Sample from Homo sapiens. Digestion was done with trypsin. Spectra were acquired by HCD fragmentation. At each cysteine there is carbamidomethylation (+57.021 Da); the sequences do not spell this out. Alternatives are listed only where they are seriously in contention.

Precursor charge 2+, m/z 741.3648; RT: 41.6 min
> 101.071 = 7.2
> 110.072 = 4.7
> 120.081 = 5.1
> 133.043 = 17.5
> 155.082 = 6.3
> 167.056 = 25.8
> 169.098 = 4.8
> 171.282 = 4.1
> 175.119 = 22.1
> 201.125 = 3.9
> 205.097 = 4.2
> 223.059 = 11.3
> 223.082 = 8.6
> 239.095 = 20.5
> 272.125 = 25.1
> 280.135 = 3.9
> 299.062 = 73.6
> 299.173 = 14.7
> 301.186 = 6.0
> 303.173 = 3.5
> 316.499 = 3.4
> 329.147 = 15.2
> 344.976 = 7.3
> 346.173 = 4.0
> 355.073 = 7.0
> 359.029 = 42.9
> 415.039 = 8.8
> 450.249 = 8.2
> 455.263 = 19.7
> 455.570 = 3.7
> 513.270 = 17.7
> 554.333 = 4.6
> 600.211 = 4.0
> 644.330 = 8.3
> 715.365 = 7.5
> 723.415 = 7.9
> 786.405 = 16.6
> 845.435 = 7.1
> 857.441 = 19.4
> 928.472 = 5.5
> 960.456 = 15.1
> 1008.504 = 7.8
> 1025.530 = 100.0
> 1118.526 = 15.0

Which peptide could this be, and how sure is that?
{"[+43.0058]-DLGQPAAAAGHFQR": "secure, 99%"}

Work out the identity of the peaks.
imm Q at 101.071, imm H at 110.072, imm F at 120.081, internal-PA at 169.098, y1 at 175.119, b2 at 272.125, internal-LGQ at 299.173, y2 at 303.173, b3 at 329.147, y3 at 450.249, y10++ at 513.270, y5 at 644.330, y6 at 715.365, y7 at 786.405, y8 at 857.441, y9 at 928.472, y10-NH3 at 1008.504, y10 at 1025.530